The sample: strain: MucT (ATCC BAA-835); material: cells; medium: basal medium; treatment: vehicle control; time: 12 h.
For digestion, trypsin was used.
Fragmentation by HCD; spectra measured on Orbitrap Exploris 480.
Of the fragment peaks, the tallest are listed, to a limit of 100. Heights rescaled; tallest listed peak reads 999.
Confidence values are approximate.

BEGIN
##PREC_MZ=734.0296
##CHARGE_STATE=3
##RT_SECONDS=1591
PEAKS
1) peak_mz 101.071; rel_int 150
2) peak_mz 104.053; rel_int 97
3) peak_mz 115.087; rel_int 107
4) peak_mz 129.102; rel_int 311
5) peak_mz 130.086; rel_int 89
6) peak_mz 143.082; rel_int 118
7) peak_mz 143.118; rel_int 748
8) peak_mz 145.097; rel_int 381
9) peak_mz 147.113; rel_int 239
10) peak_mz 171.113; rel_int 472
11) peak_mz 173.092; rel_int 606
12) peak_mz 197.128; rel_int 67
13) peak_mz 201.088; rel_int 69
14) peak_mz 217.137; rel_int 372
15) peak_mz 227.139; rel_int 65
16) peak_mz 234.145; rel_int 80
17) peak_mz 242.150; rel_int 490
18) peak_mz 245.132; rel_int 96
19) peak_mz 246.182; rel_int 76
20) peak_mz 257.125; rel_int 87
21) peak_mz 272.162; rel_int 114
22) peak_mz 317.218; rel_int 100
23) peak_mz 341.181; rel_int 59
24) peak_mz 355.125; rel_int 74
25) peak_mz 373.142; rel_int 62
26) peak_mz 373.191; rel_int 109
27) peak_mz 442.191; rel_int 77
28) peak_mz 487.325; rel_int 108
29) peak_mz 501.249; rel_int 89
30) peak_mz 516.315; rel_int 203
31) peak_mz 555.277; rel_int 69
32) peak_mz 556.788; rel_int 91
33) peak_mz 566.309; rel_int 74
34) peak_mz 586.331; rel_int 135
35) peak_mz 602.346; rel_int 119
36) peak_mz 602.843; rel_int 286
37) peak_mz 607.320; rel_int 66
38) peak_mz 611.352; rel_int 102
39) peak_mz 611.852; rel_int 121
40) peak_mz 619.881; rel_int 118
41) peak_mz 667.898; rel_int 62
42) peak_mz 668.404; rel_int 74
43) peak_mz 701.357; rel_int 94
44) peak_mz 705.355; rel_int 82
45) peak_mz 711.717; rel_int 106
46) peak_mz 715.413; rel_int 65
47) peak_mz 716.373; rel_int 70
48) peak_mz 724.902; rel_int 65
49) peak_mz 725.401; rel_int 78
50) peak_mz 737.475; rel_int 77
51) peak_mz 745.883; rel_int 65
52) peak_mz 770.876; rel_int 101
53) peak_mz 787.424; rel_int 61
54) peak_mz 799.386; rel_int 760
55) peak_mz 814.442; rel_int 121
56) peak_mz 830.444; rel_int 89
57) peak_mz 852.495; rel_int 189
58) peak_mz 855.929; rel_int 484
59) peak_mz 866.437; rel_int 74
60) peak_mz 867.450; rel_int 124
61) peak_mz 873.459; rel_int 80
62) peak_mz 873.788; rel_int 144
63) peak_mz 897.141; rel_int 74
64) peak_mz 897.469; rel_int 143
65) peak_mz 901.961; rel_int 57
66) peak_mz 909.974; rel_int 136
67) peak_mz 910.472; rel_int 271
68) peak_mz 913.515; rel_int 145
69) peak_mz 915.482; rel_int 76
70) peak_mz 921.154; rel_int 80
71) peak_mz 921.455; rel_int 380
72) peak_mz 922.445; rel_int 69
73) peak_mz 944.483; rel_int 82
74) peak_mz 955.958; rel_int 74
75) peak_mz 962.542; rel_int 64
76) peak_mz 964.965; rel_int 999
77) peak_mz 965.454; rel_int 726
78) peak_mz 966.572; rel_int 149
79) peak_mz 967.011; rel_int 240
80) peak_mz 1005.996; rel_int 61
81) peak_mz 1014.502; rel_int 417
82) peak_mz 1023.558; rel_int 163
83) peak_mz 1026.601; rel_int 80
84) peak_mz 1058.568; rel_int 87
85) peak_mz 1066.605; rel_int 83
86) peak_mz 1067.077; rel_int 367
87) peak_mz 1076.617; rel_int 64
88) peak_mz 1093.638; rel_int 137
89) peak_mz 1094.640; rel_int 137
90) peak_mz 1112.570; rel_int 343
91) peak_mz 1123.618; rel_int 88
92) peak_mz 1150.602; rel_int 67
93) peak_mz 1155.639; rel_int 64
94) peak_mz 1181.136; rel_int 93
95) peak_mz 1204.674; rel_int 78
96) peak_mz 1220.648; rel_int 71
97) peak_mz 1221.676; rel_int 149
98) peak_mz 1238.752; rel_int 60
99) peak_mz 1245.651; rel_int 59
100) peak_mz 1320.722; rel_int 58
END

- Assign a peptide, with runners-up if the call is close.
  TAVSMLGMYDDRTKDAGQLK (prob. 99%)

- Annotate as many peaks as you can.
  101.071 imm(Q)
104.053 imm(M)
129.102 y1-H2O
130.086 y1-NH3
145.097 a2
147.113 y1
173.092 b2
257.125 internal AGQ
272.162 b3
341.181 b4-H2O
516.315 y5
566.309 y10++
705.355 y12++
770.876 y13++
799.386 y14++
855.929 y15++
921.455 y16++
955.958 y17-H2O++
964.965 y17++
1014.502 y18++
Likely co-fragmented peptide: MIQQIDHIGIAVK, charge 2, m/z 733.42; its peaks: b2 245.132, y2 246.182, y3 317.218, b3 373.191, y5 487.325, b4 501.249, y8 852.495, y10 1093.638, b11 1220.648